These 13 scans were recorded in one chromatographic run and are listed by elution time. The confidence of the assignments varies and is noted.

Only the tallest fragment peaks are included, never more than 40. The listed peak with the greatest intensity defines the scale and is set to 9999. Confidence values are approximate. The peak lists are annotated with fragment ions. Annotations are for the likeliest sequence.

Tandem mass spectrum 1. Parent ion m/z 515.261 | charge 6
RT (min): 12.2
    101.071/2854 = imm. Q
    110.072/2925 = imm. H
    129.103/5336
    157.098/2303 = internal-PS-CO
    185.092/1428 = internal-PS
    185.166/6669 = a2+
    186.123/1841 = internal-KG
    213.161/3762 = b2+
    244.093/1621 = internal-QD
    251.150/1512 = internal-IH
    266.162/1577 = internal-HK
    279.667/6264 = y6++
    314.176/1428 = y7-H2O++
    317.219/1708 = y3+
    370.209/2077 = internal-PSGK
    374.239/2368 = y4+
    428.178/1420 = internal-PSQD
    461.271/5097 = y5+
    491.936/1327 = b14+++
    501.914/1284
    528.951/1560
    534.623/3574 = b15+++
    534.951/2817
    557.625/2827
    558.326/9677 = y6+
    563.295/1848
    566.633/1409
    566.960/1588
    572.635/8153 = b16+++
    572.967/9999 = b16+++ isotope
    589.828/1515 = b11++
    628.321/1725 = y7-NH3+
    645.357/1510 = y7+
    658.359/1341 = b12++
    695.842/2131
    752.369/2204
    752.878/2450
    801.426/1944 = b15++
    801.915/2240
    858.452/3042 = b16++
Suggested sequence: IVIHHKGGQAHHGTQNPSQDQGNSPSGKGL
Certainty: 90%
Alternatives: none found
Modified residues: none
Calculated mass: 3085.5190 Da
Peptide ends: one end was not made by the enzyme

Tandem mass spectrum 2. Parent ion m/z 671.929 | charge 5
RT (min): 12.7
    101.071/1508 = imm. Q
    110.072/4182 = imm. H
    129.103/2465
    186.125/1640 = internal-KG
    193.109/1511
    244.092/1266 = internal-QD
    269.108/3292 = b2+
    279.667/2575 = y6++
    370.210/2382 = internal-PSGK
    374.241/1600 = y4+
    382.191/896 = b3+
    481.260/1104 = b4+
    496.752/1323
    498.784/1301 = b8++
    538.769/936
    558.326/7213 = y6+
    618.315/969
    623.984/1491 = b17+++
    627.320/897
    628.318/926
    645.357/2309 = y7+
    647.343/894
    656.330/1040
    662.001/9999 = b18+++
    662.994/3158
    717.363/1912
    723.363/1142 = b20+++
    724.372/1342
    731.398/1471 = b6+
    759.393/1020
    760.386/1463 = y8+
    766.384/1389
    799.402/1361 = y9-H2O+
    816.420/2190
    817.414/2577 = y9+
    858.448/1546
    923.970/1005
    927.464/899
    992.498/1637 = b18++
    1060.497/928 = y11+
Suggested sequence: HMIVIHHKGGQAHHGTQNPSQDQGN(+0.98)SPSGKGL
Certainty: 60%
Alternatives: HMIVIHHKGGQAHHGTQNPSQDQ(+0.98)GNSPSGKGL, 20%

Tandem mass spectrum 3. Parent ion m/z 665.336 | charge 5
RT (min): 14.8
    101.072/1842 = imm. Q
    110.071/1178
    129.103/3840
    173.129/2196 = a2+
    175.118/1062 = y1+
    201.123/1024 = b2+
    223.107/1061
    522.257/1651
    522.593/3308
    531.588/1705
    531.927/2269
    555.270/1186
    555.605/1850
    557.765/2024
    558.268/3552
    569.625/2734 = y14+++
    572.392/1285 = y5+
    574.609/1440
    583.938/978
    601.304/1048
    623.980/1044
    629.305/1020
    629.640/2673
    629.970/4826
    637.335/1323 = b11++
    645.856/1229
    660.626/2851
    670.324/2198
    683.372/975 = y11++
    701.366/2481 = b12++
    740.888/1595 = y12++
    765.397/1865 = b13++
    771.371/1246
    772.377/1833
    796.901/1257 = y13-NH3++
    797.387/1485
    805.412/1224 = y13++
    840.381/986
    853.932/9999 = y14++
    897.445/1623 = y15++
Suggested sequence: TVKETVC(+57.02)PRTTQQSPEDC(+57.02)DFKKDGLVKR
Certainty: 90%
Alternatives: none found
Modified residues: carbamidomethylation on C7 and carbamidomethylation on C18
Calculated mass: 3321.6446 Da
Peptide ends: one end was not made by the enzyme

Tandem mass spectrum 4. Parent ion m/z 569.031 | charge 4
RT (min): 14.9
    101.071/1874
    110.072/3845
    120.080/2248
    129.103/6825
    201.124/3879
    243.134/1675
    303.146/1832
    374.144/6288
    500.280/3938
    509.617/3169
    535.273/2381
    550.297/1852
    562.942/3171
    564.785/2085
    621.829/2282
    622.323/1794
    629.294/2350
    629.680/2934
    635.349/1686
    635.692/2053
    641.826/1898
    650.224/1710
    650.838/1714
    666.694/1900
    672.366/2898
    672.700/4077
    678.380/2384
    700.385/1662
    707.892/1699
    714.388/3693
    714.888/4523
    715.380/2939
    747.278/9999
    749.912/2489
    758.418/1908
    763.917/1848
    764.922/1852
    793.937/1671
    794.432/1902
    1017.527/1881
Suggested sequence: not identified

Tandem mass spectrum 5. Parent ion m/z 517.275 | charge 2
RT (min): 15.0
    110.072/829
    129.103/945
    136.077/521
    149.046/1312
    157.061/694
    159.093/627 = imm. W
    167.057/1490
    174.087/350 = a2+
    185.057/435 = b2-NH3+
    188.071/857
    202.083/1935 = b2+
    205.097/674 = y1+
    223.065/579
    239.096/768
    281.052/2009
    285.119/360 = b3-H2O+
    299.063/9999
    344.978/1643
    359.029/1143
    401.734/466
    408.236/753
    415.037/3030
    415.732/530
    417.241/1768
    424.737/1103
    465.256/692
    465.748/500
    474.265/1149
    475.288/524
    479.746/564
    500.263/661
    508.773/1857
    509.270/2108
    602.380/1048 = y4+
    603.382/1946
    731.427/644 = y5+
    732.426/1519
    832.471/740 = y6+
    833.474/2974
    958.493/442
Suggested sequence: SNTEKRLW
Certainty: 90%
Alternatives: none found
Modified residues: none
Calculated mass: 1032.5352 Da
Peptide ends: one end was not made by the enzyme

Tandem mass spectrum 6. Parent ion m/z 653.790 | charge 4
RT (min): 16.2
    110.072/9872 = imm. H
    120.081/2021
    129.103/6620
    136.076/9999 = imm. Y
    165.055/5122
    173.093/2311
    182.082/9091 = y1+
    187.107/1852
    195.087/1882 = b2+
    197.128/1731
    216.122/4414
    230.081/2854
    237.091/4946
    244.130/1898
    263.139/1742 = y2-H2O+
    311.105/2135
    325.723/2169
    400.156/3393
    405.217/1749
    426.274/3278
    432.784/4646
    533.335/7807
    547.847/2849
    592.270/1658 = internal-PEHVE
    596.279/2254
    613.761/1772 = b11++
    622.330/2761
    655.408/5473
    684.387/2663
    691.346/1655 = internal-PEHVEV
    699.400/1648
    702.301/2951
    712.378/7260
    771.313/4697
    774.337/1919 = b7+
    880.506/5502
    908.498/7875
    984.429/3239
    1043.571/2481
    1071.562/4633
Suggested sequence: HGQEQGHHGQ(+0.98)EEQGLSPEHVEVY
Certainty: 25%
Alternatives: HGQEQGHHGQEEQ(+0.98)GLSPEHVEVY, 15%; HGQEQ(+0.98)GHHGQEEQGLSPEHVEVY, 10%; HGQ(+0.98)EQGHHGQEEQGLSPEHVEVY, 10%

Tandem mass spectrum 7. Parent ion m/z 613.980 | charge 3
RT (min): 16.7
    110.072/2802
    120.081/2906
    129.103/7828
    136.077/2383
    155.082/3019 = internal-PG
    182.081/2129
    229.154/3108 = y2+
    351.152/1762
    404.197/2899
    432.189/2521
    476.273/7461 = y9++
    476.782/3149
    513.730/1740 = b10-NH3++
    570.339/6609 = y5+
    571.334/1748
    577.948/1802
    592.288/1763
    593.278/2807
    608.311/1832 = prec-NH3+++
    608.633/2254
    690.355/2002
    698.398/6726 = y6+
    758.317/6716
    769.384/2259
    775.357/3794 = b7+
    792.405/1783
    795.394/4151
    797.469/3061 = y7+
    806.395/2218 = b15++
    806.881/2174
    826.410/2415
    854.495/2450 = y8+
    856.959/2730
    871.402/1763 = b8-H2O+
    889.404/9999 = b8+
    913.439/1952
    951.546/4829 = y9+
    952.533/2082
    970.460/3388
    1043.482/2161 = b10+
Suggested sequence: TSRDDSLNPGVQGRQPL
Certainty: 90%
Alternatives: none found
Modified residues: none
Calculated mass: 1838.9235 Da
Peptide ends: one end was not made by the enzyme

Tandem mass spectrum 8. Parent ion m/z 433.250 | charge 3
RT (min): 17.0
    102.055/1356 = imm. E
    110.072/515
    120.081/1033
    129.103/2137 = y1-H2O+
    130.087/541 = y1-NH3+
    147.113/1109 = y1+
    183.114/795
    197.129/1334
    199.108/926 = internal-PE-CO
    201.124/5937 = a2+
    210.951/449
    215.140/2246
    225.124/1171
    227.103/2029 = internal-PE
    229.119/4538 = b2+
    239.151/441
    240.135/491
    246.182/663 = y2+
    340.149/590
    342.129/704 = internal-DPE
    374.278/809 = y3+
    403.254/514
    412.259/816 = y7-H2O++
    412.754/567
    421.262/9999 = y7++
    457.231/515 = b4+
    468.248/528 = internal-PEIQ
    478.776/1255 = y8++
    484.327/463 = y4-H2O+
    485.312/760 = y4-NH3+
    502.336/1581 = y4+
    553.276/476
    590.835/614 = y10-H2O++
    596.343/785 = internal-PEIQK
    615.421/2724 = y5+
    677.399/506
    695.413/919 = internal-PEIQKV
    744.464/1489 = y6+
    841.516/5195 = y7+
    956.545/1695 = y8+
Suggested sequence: VEIDPEIQKVK
Certainty: 90%
Alternatives: none found
Modified residues: none
Calculated mass: 1296.7289 Da

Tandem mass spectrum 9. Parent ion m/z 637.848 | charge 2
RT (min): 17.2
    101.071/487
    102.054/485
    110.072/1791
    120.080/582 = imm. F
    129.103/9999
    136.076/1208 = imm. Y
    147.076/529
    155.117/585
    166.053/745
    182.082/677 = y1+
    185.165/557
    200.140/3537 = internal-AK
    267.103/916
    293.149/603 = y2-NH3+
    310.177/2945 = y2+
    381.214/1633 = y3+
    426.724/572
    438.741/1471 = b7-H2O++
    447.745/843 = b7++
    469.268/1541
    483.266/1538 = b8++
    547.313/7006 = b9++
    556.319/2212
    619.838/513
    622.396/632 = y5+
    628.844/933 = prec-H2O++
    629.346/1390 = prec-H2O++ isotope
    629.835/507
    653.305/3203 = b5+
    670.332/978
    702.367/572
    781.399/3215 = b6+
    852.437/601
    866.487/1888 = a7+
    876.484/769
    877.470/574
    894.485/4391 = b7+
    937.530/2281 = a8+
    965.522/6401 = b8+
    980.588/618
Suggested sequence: RFFSDKIAKY
Certainty: 99%
Alternatives: none found
Modified residues: none
Calculated mass: 1273.6819 Da
Peptide ends: one end was not made by the enzyme

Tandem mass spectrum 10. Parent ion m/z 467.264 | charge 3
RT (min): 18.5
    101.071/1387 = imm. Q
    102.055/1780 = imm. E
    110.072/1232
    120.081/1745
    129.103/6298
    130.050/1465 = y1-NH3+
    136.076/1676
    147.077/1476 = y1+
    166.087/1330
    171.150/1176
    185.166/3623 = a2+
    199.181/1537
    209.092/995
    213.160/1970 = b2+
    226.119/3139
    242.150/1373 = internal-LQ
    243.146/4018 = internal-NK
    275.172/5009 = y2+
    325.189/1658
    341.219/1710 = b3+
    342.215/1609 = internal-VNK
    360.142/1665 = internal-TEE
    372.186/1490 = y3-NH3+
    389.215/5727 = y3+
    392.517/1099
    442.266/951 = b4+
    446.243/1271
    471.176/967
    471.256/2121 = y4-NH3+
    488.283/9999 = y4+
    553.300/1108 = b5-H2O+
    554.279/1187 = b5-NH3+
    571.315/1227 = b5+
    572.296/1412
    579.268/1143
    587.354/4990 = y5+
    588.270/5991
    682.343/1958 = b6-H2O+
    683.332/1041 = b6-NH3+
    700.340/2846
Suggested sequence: VLQTEELVVNKQ
Certainty: 99%
Alternatives: none found
Modified residues: none
Calculated mass: 1398.7718 Da
Peptide ends: one end was not made by the enzyme

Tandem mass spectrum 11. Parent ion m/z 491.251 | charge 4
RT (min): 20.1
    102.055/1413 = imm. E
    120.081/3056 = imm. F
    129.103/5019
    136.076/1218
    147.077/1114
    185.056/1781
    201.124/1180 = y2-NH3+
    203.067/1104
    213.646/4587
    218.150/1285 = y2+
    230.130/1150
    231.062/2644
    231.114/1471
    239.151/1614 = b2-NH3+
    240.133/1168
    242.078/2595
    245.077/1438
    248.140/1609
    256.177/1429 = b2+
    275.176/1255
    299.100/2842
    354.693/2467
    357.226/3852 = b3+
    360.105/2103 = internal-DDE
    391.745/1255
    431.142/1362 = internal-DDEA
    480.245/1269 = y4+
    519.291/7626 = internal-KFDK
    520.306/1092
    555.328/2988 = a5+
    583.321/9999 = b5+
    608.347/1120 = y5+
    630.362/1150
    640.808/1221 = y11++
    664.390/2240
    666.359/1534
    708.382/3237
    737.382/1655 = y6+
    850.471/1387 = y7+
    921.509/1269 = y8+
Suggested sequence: VRTPEVDDEALEKFDKA
Certainty: 99%
Alternatives: none found
Modified residues: none
Calculated mass: 1960.9742 Da
Peptide ends: one end was not made by the enzyme

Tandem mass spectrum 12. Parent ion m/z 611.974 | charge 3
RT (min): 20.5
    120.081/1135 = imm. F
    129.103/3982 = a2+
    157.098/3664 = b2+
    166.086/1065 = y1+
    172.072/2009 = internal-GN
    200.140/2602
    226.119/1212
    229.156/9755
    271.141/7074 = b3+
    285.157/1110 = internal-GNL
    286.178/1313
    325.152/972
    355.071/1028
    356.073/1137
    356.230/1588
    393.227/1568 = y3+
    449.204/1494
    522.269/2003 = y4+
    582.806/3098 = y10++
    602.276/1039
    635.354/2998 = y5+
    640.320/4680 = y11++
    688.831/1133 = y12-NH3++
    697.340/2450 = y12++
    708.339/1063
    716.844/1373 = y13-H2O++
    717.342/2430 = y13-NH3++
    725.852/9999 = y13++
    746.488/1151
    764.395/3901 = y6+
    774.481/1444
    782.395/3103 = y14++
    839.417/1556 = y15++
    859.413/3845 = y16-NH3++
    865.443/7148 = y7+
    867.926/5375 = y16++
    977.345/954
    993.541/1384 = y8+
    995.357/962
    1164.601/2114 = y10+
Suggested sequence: VGNLGNN(+0.98)GNKTELERAF
Certainty: 98%
Alternatives: none found
Modified residues: deamidation on N7
Calculated mass: 1832.9017 Da

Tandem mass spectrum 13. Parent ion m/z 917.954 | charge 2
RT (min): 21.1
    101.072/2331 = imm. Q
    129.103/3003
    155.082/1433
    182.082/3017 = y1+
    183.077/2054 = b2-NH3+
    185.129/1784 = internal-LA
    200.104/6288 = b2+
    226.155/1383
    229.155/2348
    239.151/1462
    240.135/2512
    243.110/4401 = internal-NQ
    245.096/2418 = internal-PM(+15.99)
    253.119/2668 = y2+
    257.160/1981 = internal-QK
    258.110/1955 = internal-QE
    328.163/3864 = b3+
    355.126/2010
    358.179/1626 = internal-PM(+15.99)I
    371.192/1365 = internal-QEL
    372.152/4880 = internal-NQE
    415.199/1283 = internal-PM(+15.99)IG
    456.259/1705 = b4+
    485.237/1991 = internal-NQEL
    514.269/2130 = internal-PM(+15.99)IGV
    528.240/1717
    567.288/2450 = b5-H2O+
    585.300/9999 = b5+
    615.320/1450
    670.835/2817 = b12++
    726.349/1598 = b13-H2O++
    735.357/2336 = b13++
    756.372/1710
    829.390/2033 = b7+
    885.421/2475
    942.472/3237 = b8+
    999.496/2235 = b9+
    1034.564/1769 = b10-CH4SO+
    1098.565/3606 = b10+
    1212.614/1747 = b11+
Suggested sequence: AQQKEPM(+15.99)IGVNQELAY
Certainty: 95%
Alternatives: none found
Modified residues: oxidation on M7
Calculated mass: 1833.8931 Da
Peptide ends: one end was not made by the enzyme

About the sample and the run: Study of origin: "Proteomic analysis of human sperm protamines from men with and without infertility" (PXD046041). Biological source: Homo sapiens. The sample: material: sperm; extract: acid-extracted protamines, gel bands of protamine 1 and 2. enzyme=chymotrypsin. Acquired on Orbitrap Fusion Lumos.